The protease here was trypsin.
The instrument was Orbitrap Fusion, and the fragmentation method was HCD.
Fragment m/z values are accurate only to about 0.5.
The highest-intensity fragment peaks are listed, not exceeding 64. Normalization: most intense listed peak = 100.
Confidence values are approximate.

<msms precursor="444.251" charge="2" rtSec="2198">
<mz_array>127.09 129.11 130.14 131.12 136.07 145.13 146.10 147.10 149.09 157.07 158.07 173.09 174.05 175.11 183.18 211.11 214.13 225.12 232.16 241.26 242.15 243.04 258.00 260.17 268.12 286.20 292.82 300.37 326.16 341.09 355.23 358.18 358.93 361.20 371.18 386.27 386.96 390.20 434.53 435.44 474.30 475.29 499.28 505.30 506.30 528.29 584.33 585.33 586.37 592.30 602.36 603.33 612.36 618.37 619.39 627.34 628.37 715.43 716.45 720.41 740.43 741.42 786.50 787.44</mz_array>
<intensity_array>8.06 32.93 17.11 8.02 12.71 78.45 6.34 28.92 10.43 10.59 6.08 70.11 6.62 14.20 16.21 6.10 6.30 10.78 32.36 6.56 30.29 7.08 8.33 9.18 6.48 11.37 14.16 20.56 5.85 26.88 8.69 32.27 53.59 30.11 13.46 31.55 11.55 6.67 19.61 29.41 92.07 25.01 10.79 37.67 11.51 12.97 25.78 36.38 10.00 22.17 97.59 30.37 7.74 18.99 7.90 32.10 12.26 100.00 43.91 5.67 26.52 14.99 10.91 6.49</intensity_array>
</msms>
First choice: TALQGIER (confidence 80%); alternatively TALALGADR (confidence 15%)
The fragments do not clearly separate these candidates.
Peak identities (first sequence):
mz,ion
715.43,y6
602.36,y5
474.30,y4
145.13,a2
173.09,b2
716.45,y6 isotope
358.18,y6 2+
603.33,y5 isotope
435.44,precursor-H2O 2+
584.33,b6
475.29,y4 isotope
175.11,y1
286.20,b3
786.50,y7
157.07,y1-H2O
787.44,y7 isotope
268.12,b3-H2O